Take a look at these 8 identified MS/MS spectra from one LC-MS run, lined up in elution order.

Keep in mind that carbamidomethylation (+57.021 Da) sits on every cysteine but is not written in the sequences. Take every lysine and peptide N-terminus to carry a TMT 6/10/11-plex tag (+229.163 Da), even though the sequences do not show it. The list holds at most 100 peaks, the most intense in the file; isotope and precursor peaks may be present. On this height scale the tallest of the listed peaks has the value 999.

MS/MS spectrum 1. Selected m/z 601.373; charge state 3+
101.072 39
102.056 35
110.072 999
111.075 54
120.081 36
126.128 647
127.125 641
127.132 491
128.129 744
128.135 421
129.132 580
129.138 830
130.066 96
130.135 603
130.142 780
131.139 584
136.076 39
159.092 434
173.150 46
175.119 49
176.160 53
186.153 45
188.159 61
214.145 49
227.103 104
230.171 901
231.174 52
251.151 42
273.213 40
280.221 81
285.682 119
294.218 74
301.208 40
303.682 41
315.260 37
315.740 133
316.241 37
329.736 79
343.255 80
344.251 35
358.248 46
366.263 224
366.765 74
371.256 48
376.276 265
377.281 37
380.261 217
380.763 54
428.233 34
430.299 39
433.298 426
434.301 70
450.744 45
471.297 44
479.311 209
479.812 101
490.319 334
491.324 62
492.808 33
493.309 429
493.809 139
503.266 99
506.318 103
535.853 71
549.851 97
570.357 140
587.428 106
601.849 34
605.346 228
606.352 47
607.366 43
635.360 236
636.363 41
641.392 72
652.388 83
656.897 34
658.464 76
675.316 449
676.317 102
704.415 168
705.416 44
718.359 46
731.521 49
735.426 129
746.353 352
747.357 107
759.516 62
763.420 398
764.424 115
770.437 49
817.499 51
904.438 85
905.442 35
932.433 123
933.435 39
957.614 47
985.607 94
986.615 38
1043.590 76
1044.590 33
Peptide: KATPEIVDNK, almost certain
Ion assignments: 102.06 (E immonium), 126.13 (reporter ion), 127.13 (reporter ion), 127.13 (reporter ion), 128.13 (reporter ion), 128.14 (reporter ion), 129.13 (reporter ion), 129.14 (reporter ion), 130.14 (reporter ion), 130.14 (reporter ion), 131.14 (reporter ion), 230.17 (cleaved tag), 231.17 (cleaved tag 13C), 294.22 (b1^2), 329.74 (b2^2), 371.26 (b3-H2O^2), 376.28 (y1), 377.28 (y1 13C), 380.26 (b3^2), 380.76 (b3^2 13C), 490.32 (y2), 491.32 (y2 13C), 493.31 (b5^2), 493.81 (b5^2 13C), 549.85 (b6^2), 587.43 (b1), 605.35 (y3), 606.35 (y3 13C), 656.90 (b8^2), 658.46 (b2), 704.42 (y4), 705.42 (y4 13C), 731.52 (a3), 759.52 (b3), 817.50 (y5), 957.61 (a5), 985.61 (b5), 986.62 (b5 13C), 1043.59 (y7), 1044.59 (y7 13C)

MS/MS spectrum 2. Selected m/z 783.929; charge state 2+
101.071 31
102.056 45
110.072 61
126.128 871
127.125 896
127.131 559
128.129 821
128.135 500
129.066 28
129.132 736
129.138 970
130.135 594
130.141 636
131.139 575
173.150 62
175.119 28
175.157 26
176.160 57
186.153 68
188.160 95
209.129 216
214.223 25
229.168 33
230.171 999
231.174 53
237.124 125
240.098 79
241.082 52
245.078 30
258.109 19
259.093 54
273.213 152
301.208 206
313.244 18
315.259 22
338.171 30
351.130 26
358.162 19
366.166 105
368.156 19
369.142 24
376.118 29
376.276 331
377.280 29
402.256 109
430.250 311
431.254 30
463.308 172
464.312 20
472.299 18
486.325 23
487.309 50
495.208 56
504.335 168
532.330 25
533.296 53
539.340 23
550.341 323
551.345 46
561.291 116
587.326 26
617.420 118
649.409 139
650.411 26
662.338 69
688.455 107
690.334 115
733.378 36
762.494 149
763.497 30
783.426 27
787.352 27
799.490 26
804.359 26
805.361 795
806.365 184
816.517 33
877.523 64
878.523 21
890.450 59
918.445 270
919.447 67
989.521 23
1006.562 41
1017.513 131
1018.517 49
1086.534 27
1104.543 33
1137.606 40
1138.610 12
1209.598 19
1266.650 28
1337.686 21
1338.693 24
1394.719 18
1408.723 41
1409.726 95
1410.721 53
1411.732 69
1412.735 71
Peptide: AEMEDLVSSK, almost certain
Ion assignments: 102.06 (E immonium), 126.13 (reporter ion), 127.13 (reporter ion), 127.13 (reporter ion), 128.13 (reporter ion), 128.14 (reporter ion), 129.13 (reporter ion), 129.14 (reporter ion), 130.14 (reporter ion), 130.14 (reporter ion), 131.14 (reporter ion), 230.17 (cleaved tag), 231.17 (cleaved tag 13C), 245.08 (internal ED), 273.21 (a1), 301.21 (b1), 358.16 (internal EDL), 376.12 (internal MED), 376.28 (y1), 377.28 (y1 13C), 402.26 (a2), 430.25 (b2), 431.25 (b2 13C), 463.31 (y2), 464.31 (y2 13C), 532.33 (y3-H2O), 533.30 (a3), 550.34 (y3), 551.35 (y3 13C), 561.29 (b3), 649.41 (y4), 650.41 (y4 13C), 662.34 (a4), 690.33 (b4), 762.49 (y5), 763.50 (y5 13C), 787.35 (b5-H2O), 805.36 (b5), 806.37 (b5 13C), 877.52 (y6), 878.52 (y6 13C), 890.45 (a6), 918.45 (b6), 919.45 (b6 13C), 989.52 (a7), 1006.56 (y7), 1017.51 (b7), 1018.52 (b7 13C), 1086.53 (b8-H2O), 1104.54 (b8), 1137.61 (y8), 1138.61 (y8 13C), 1266.65 (y9)

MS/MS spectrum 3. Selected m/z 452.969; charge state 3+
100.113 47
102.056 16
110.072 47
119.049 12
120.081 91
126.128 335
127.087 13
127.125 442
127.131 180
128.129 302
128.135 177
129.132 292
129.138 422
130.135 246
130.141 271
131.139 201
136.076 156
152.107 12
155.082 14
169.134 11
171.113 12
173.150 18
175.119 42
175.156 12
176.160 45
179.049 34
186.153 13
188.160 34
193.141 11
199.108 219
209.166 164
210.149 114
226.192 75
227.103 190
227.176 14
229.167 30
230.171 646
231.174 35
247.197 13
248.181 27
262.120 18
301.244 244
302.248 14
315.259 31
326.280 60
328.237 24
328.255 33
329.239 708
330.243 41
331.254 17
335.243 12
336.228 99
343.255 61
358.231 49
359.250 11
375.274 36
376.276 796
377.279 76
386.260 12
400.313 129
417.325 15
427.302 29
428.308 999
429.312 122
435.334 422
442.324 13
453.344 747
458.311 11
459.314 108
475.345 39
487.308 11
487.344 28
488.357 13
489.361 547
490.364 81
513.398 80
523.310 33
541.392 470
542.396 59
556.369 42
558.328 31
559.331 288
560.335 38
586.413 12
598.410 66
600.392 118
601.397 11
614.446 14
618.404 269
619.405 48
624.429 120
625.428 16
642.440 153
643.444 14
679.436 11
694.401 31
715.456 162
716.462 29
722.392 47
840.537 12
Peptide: VVITPEIK, almost certain
Ion assignments: 102.06 (E immonium), 126.13 (reporter ion), 127.13 (reporter ion), 127.13 (reporter ion), 128.13 (reporter ion), 128.14 (reporter ion), 129.13 (reporter ion), 129.14 (reporter ion), 130.14 (reporter ion), 130.14 (reporter ion), 131.14 (reporter ion), 171.11 (internal TP-CO), 199.11 (internal TP), 227.10 (internal PE), 230.17 (cleaved tag), 231.17 (cleaved tag 13C), 301.24 (a1), 302.25 (a1 13C), 329.24 (b1), 330.24 (b1 13C), 358.23 (y4^2), 359.25 (y1-NH3), 376.28 (y1), 377.28 (y1 13C), 400.31 (a2), 428.31 (b2), 429.31 (b2 13C), 489.36 (y2), 490.36 (y2 13C), 513.40 (a3), 541.39 (b3), 542.40 (b3 13C), 600.39 (y3-H2O), 601.40 (y3-H2O 13C), 614.45 (a4), 618.40 (y3), 619.41 (y3 13C), 624.43 (b4-H2O), 625.43 (b4-H2O 13C), 642.44 (b4), 643.44 (b4 13C), 715.46 (y4), 716.46 (y4 13C)

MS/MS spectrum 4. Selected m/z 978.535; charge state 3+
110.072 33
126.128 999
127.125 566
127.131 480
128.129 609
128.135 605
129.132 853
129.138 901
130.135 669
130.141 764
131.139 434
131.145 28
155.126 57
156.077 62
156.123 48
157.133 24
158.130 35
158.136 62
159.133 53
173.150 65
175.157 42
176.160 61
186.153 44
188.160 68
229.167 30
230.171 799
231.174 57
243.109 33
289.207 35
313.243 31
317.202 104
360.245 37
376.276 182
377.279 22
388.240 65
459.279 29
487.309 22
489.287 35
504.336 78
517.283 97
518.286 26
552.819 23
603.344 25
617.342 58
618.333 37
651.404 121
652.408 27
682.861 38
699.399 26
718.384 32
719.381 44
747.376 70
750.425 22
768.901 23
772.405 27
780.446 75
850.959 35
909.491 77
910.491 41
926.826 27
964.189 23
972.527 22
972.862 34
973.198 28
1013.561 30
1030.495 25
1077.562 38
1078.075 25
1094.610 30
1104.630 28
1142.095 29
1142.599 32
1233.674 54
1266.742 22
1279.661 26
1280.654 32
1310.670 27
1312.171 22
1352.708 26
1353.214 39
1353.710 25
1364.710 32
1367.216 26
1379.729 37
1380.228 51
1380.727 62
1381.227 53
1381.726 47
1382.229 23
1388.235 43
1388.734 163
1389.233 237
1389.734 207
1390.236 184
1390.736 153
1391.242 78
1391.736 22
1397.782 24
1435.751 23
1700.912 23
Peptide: SAETEKEMATMKEEFQK, almost certain
Ion assignments: 126.13 (reporter ion), 127.13 (reporter ion), 127.13 (reporter ion), 128.13 (reporter ion), 128.14 (reporter ion), 129.13 (reporter ion), 129.14 (reporter ion), 130.14 (reporter ion), 130.14 (reporter ion), 131.14 (reporter ion), 131.15 (reporter ion), 230.17 (cleaved tag), 231.17 (cleaved tag 13C), 289.21 (a1), 317.20 (b1), 360.25 (a2), 376.28 (y1), 377.28 (y1 13C), 388.24 (b2), 487.31 (y2-NH3), 489.29 (a3), 504.34 (y2), 517.28 (b3), 518.29 (b3 13C), 552.82 (b6^2), 617.34 (b7^2), 618.33 (b4), 651.40 (y3), 652.41 (y3 13C), 682.86 (b8^2), 699.40 (y7^2), 718.38 (b9^2), 719.38 (a5), 747.38 (b5), 768.90 (b10^2), 780.45 (y4), 850.96 (y10^2), 909.49 (y5), 910.49 (y5 13C), 972.53 (precursor-H2O^3), 972.86 (precursor-H2O^3 13C), 973.20 (precursor-H2O^3 13C2), 1104.63 (b6), 1142.10 (b14^2), 1142.60 (b14^2 13C), 1233.67 (b7), 1266.74 (y6), 1279.66 (b16^2), 1364.71 (b8), 1397.78 (y7), 1435.75 (b9), 1700.91 (y10)

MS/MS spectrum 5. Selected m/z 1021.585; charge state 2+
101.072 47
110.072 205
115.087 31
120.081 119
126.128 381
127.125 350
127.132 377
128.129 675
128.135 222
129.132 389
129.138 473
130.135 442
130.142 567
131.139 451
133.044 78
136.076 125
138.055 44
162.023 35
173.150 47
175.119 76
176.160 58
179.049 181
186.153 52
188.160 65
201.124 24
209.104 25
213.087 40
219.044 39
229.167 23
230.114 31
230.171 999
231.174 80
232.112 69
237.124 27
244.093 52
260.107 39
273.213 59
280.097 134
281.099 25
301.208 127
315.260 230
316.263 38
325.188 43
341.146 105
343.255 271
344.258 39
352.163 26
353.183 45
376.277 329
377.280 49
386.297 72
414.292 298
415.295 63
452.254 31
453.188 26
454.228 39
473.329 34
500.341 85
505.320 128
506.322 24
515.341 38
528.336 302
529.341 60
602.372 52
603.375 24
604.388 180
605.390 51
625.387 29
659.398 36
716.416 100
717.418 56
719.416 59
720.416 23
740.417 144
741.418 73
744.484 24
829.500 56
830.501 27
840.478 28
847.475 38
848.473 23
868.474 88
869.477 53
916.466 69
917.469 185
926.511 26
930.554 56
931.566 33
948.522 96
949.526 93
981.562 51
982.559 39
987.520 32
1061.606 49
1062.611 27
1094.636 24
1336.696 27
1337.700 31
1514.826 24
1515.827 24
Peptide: IANPDQLLTQDVEK, almost certain
Ion assignments: 101.07 (Q immonium), 126.13 (reporter ion), 127.13 (reporter ion), 127.13 (reporter ion), 128.13 (reporter ion), 128.14 (reporter ion), 129.13 (reporter ion), 129.14 (reporter ion), 130.14 (reporter ion), 130.14 (reporter ion), 131.14 (reporter ion), 230.17 (cleaved tag), 231.17 (cleaved tag 13C), 315.26 (a1), 316.26 (a1 13C), 341.15 (internal PDQ), 343.26 (b1), 344.26 (b1 13C), 376.28 (y1), 377.28 (y1 13C), 386.30 (a2), 414.29 (b2), 415.30 (b2 13C), 454.23 (internal PDQL), 500.34 (a3), 505.32 (y2), 506.32 (y2 13C), 528.34 (b3), 529.34 (b3 13C), 604.39 (y3), 605.39 (y3 13C), 625.39 (b4), 719.42 (y4), 720.42 (y4 13C), 740.42 (b5), 741.42 (b5 13C), 840.48 (a6), 847.48 (y5), 848.47 (y5 13C), 868.47 (b6), 869.48 (b6 13C), 948.52 (y6), 949.53 (y6 13C), 981.56 (b7), 982.56 (b7 13C), 1061.61 (y7), 1062.61 (y7 13C), 1094.64 (b8), 1514.83 (y11), 1515.83 (y11 13C)

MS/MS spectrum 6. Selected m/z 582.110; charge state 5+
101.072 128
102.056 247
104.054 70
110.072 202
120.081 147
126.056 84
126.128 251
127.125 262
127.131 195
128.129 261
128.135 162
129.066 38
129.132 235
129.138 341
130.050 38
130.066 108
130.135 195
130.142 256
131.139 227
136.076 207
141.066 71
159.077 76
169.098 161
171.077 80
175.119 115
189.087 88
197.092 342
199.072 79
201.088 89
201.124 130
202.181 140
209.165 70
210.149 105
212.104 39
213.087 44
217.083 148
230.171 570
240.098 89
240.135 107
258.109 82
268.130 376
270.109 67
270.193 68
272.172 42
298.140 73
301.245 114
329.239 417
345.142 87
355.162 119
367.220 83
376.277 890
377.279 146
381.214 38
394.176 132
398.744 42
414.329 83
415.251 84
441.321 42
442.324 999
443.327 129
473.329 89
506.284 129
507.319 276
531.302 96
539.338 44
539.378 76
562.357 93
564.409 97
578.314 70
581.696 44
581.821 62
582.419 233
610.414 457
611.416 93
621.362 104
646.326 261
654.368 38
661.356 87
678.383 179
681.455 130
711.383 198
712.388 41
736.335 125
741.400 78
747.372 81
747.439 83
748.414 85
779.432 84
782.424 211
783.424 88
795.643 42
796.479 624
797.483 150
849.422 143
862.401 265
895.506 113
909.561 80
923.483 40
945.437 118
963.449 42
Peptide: VIPAADLSEQISTAGTEASGTGNMK, almost certain
Ion assignments: 101.07 (Q immonium), 102.06 (E immonium), 104.05 (M immonium), 126.13 (reporter ion), 127.13 (reporter ion), 127.13 (reporter ion), 128.13 (reporter ion), 128.14 (reporter ion), 129.13 (reporter ion), 129.14 (reporter ion), 130.14 (reporter ion), 130.14 (reporter ion), 131.14 (reporter ion), 230.17 (cleaved tag), 240.14 (internal PAA), 258.11 (internal AAD), 301.25 (a1), 329.24 (b1), 345.14 (internal SEQ), 355.16 (internal PAAD), 376.28 (y1), 377.28 (y1 13C), 381.21 (y5-H2O^2), 414.33 (a2), 442.32 (b2), 443.33 (b2 13C), 507.32 (y2), 539.38 (b3), 582.42 (a4), 610.41 (b4), 611.42 (b4 13C), 621.36 (y3), 661.36 (y4-NH3), 678.38 (y4), 681.46 (b5), 779.43 (y5), 796.48 (b6), 797.48 (b6 13C), 909.56 (b7), 923.48 (y7)

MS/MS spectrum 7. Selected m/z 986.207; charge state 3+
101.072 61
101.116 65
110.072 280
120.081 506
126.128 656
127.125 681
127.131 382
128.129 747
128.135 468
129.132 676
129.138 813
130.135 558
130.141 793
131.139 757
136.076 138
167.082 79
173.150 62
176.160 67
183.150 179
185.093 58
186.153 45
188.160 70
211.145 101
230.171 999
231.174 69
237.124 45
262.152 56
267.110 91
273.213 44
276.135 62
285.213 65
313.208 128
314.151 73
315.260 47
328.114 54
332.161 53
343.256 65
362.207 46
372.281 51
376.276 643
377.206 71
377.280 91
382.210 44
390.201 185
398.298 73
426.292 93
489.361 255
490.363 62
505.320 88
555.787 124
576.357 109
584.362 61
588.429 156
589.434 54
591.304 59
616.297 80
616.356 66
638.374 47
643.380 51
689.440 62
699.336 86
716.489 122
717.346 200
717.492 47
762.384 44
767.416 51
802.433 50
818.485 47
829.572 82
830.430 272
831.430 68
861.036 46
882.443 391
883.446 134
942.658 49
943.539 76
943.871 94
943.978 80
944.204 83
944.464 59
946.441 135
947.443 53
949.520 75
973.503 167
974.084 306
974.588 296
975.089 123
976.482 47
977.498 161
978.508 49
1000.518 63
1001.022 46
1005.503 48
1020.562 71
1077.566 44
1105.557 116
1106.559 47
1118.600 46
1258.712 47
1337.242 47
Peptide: M(+15.99)LM(+15.99)EEDPEKYEELLQVIK, almost certain
Ion assignments: 101.07 (Q immonium), 126.13 (reporter ion), 127.13 (reporter ion), 127.13 (reporter ion), 128.13 (reporter ion), 128.14 (reporter ion), 129.13 (reporter ion), 129.14 (reporter ion), 130.14 (reporter ion), 130.14 (reporter ion), 131.14 (reporter ion), 136.08 (Y immonium), 230.17 (cleaved tag), 231.17 (cleaved tag 13C), 376.28 (y1), 377.21 (b1), 377.28 (y1 13C), 426.29 (b2-CH4SO), 489.36 (y2), 490.36 (y2 13C), 588.43 (y3), 589.43 (y3 13C), 716.49 (y4), 717.49 (y4 13C), 829.57 (y5), 861.04 (y10^2), 942.66 (y6), 946.44 (b6-CH4SO), 947.44 (b6-CH4SO 13C), 974.08 (y12^2), 974.59 (y12^2 13C), 975.09 (y12^2 13C2)

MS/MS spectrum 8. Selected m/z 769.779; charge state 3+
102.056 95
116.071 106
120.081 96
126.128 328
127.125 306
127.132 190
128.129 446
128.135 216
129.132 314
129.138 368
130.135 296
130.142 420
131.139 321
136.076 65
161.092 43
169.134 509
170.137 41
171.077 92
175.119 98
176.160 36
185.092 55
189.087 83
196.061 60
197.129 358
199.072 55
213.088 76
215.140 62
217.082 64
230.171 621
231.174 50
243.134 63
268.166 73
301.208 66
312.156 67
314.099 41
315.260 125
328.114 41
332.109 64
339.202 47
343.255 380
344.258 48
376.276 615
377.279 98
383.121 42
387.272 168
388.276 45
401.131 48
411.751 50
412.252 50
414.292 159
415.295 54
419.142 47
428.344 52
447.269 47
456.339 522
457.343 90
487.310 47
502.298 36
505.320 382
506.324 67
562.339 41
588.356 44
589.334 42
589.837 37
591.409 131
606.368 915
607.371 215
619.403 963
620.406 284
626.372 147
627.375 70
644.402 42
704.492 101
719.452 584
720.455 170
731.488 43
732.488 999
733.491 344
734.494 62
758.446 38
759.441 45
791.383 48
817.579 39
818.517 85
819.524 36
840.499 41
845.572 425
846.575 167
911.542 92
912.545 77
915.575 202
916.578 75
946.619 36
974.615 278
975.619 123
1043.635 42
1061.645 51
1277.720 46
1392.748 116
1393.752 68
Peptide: LLYLLESTDDPVITEK, almost certain
Ion assignments: 102.06 (E immonium), 126.13 (reporter ion), 127.13 (reporter ion), 127.13 (reporter ion), 128.13 (reporter ion), 128.14 (reporter ion), 129.13 (reporter ion), 129.14 (reporter ion), 130.14 (reporter ion), 130.14 (reporter ion), 131.14 (reporter ion), 136.08 (Y immonium), 161.09 (internal ST-CO), 169.13 (internal PV-CO), 170.14 (internal PV-CO 13C), 171.08 (internal ST-H2O), 185.09 (internal DP-CO), 189.09 (internal ST), 197.13 (internal PV), 199.07 (internal ES-H2O), 213.09 (internal DP), 215.14 (internal IT), 217.08 (internal ES), 230.17 (cleaved tag), 231.17 (cleaved tag 13C), 243.13 (internal LE), 312.16 (internal DPV), 314.10 (internal TDD-H2O), 315.26 (a1), 328.11 (internal DDP), 332.11 (internal TDD), 343.26 (b1), 344.26 (b1 13C), 376.28 (y1), 377.28 (y1 13C), 419.14 (internal STDD), 428.34 (a2), 456.34 (b2), 457.34 (b2 13C), 487.31 (y2-H2O), 505.32 (y2), 506.32 (y2 13C), 588.36 (y3-H2O), 591.41 (a3), 606.37 (y3), 607.37 (y3 13C), 619.40 (b3), 620.41 (b3 13C), 704.49 (a4), 719.45 (y4), 720.46 (y4 13C), 732.49 (b4), 733.49 (b4 13C), 734.49 (b4 13C2), 817.58 (a5), 818.52 (y5), 819.52 (y5 13C), 845.57 (b5), 846.58 (b5 13C), 915.58 (y6), 916.58 (y6 13C), 946.62 (a6), 974.62 (b6), 975.62 (b6 13C), 1043.64 (b7-H2O), 1061.65 (b7), 1277.72 (b9), 1392.75 (b10), 1393.75 (b10 13C)

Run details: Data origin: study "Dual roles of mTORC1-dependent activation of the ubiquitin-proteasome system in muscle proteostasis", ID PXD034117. The sample is from Mus musculus. Sample conditions: material: skeletal muscle. The proteins underwent trypsin digestion. Run on Q Exactive HF.